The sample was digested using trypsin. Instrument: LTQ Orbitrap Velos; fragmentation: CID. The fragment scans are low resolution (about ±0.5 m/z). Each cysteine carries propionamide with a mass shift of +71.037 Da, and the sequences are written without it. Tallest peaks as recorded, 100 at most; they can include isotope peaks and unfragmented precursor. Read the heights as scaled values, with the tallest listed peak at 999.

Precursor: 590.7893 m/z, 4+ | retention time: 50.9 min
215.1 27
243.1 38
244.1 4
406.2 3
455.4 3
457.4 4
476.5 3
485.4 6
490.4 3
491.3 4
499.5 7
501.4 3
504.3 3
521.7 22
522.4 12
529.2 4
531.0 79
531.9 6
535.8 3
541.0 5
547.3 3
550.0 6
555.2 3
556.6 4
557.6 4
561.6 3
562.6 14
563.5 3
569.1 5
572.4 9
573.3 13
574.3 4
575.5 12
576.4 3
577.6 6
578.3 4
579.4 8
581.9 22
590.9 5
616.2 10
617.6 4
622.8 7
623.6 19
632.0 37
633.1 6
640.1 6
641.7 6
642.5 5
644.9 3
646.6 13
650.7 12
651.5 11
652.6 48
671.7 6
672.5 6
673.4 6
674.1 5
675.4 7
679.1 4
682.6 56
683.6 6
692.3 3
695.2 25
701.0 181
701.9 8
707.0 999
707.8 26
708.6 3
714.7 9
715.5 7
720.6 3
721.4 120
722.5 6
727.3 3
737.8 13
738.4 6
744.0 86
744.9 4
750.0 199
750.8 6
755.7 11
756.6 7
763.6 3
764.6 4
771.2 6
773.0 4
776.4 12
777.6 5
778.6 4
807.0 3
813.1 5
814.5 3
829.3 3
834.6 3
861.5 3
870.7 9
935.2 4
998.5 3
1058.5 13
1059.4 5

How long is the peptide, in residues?
21 residues in total.

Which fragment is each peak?
a2 (215.1), b2 (243.1), y10-18^2 (521.7), y10^2 (531.0), y12^2 (632.0), y18^3 (652.6), y13^2 (682.6), y19-18^3 or y19-17^3 (701.0), y19^3 (707.0), y20-18^3 (744.0), y20^3 (750.0)

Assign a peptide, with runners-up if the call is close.
#1 IEYSKDNFTSDFHTIATGVSK: high

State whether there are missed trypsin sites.
Missed cleavage count: 1; located after K5.

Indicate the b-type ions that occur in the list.
b2.

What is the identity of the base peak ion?
Peak at m/z 707.0, assigned y19^3: the last 19 residues (YSKDNFTSDFHTIATGVSK), charge 3+.

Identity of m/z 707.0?
Ion y19^3 is the peak at m/z 707.0: the last 19 residues (YSKDNFTSDFHTIATGVSK), charge 3+.